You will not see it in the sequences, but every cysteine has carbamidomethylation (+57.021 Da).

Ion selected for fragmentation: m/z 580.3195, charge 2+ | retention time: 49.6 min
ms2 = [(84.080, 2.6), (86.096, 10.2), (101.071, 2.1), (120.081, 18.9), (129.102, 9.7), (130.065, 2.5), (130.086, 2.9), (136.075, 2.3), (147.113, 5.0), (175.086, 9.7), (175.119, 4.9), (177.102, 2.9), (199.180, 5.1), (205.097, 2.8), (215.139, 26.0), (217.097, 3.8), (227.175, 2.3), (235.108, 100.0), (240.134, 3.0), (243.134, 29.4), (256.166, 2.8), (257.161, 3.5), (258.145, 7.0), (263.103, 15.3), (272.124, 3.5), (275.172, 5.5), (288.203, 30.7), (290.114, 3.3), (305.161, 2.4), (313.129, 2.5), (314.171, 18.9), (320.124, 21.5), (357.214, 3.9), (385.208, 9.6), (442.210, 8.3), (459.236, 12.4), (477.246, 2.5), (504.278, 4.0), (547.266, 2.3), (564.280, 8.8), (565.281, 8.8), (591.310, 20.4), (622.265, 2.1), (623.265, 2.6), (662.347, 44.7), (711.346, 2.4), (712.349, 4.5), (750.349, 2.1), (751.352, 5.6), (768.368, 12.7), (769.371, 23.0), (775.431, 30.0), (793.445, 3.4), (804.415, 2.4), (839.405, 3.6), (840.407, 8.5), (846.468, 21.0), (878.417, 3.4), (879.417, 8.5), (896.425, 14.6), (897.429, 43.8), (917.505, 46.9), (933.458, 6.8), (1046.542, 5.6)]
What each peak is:
175.119 → y1 +R
288.203 → y2 +I
504.278 → y4 +TD
591.310 → y5 +S
662.347 → y6 +A
775.431 → y7 +L
846.468 → y8 +A
917.505 → y9 +A
1046.542 → y10 +E
243.134 → b2 +LE
314.171 → b3 +A
385.208 → b4 +A
215.139 → a2
357.214 → a4
256.166 → int AAL
272.124 → int EAA
86.096 → imm L/I
ID: LEAALASTDIR, probability 0.99
Modified residues: none; Monoisotopic mass: 1158.6245 Da; Bonds covered: 9 of 10; Source protein: Malonyl-CoA:ACP transacylase (MAT) domain-containing protein (KIW84_054376, A0A9D4WU58)

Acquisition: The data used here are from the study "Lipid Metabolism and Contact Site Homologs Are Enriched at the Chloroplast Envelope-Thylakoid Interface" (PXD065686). The material is from Lathyrus oleraceus. Pea chloroplasts were lysed, and membranes were separated on discontinuous then continuous sucrose gradients. Fractions were TCA-precipitated, gel-loaded and digested in-gel with trypsin. Peptides were run by nano-LC-MS/MS on a CSH C18 column with an Orbitrap Eclipse and searched with Mascot. The enzyme used for digestion was trypsin. Instrument of acquisition: Orbitrap Eclipse.